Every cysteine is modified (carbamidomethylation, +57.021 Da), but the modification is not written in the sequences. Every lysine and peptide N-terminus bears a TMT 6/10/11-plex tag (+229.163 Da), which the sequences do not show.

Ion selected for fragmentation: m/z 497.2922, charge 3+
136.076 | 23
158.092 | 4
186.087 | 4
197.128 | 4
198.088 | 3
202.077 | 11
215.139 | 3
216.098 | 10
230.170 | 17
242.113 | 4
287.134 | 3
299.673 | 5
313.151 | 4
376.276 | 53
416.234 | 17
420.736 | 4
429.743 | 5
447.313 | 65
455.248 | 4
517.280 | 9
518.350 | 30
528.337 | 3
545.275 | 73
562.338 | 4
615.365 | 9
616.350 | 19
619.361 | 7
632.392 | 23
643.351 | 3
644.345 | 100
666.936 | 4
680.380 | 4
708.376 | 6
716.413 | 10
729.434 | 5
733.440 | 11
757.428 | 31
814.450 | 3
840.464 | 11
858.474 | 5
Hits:
1. ADEVLTNAAK (0.99)
Explained intensity: 85%
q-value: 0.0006
Precursor neutral mass: 1488.855 Da
Residues whose order the peaks leave open: A1-D2
Peak identities: 644.345 = b4, 545.275 = b3, 447.313 = y2, 376.276 = y1, 757.428 = b5, 518.350 = y3, 632.392 = y4, 616.350 = a4, 230.170 = tag ion, 416.234 = b2, 733.440 = y5, 840.464 = b6-H2O, 216.098 = int(TN), 716.413 = y5-NH3, 615.365 = y4-NH3, 517.280 = a3, 858.474 = b6, 729.434 = a5, 158.092 = int(NA-CO), 186.087 = int(NA), 197.128 = int(LT-H2O), 198.088 = int(TN-H2O), 215.139 = int(LT), 287.134 = int(TNA)

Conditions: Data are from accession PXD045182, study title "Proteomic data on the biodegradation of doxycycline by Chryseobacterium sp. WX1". Sample species: Chryseobacterium sp. P567. Recorded for this sample: strain: WX1; material: cells; time: 24 h; medium: doxycycline degradation medium. enzyme=trypsin. Spectra were acquired by HCD fragmentation; the instrument was Orbitrap Exploris 480.